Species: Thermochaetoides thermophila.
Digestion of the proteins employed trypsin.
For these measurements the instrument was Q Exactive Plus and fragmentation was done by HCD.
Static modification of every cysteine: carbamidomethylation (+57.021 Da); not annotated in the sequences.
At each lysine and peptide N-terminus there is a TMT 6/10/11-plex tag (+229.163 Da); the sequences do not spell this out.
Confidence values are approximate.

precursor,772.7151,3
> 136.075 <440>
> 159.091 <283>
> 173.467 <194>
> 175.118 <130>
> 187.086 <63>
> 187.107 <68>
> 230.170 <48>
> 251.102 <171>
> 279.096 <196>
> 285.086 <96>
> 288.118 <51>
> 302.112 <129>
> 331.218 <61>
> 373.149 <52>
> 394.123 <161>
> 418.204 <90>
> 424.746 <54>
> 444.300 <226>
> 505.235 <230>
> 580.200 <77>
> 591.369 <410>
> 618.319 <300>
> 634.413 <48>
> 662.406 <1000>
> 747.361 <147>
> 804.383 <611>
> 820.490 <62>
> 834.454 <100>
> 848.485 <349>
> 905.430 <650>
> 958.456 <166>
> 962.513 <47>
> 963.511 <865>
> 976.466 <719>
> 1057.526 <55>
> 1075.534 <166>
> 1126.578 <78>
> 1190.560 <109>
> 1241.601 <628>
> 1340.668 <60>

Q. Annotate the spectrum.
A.
y1 +R 175.118
y3 +NE 418.204
y4 +S 505.235
y5 +L 618.319
y6 +E 747.361
y7 +G 804.383
y8 +T 905.430
y9 +A 976.466
y10 +V 1075.534
y11 +D 1190.560
b1 +T 331.218
b2 +I 444.300
b3 +F 591.369
b4 +A 662.406
b5 +W 848.485
b6 +D 963.511
b7 +Y 1126.578
b8 +D 1241.601
b9 +V 1340.668
y9-H2O 958.456
y10-H2O 1057.526
a4 634.413
a5 820.490
internal-DY-CO 251.102
internal-DY 279.096
internal-TGE 288.118
internal-WD 302.112
internal-AWD 373.149
internal-DYD 394.123
internal-WDYD 580.200
imm. Y 136.075
imm. W 159.091
tag ion 230.170

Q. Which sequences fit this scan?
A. TIFAWDYDVATGELSNER
How sure: firm

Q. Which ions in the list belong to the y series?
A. y1, y3, y4, y5, y6, y7, y8, y9, y10 and y11.